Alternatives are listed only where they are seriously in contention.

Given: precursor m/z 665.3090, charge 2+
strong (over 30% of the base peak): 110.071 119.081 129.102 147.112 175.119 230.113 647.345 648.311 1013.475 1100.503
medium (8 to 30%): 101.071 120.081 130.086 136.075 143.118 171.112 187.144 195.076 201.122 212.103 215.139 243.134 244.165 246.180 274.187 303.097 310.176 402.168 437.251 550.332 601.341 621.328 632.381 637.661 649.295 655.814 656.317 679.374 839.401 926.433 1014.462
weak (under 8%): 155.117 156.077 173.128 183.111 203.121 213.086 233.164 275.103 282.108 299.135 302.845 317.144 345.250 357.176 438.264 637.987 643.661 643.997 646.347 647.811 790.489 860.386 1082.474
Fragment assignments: 101.071 Q immonium, 136.075 Y immonium, 175.119 y1, 212.103 b2-H2O, 213.086 b2-NH3, 230.113 b2, 274.187 y2, 299.135 b3-H2O, 317.144 b3, 437.251 y3, 550.332 y4, 679.374 y5, 839.401 y6, 926.433 y7, 1013.475 y8, 1082.474 y9-H2O, 1100.503 y9
Sequence: TQSSSC[+57.0215]EIYVR
Conf.: secure, 99%
Elemental formula: C54H88N16O21S; Error: +0.3 ppm; Matched intensity: 39%; Bonds covered: 9 of 10; Precursor neutral mass: 1328.603 Da; Residues the ladder does not order: T1-Q2

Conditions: Organism(s): Mus musculus. Sample conditions: strain: C57BL/6; material: jejunum enterocytes. The proteins had been digested by trypsin. Fragmentation type: HCD.